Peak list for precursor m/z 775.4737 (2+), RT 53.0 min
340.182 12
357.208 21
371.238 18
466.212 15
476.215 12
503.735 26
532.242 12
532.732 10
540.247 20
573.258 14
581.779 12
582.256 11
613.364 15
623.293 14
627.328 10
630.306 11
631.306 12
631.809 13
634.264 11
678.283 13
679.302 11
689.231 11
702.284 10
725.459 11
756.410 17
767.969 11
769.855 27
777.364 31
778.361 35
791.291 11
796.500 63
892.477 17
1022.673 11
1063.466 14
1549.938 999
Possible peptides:
  KLDGNLLAQILPVR, 0.90
Modified residues: none
Monoisotopic mass: 1548.9352 Da
Backbone bonds with an ion: 5 of 13
Peak annotations: b_3-NH3 340.182, b_3 357.208, y_3 371.238, y_6 725.459, y_7 796.500, y_9 1022.673, parent 1549.938

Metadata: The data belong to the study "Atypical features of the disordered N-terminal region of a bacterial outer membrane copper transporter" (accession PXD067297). Organism(s): Caulobacter vibrioides NA1000. Caulobacter vibrioides strains with mutated or truncated PcoB (outer membrane copper transporter) and PcoA were compared by proteomics of periplasmic/outer membrane fractions. The study asks how the PcoB N-terminal domain affects PcoA and PcoB abundance and stability. The sample: strain: NA1000; medium: PYE. Proteolysis: trypsin. Recorded on timsTOF Pro.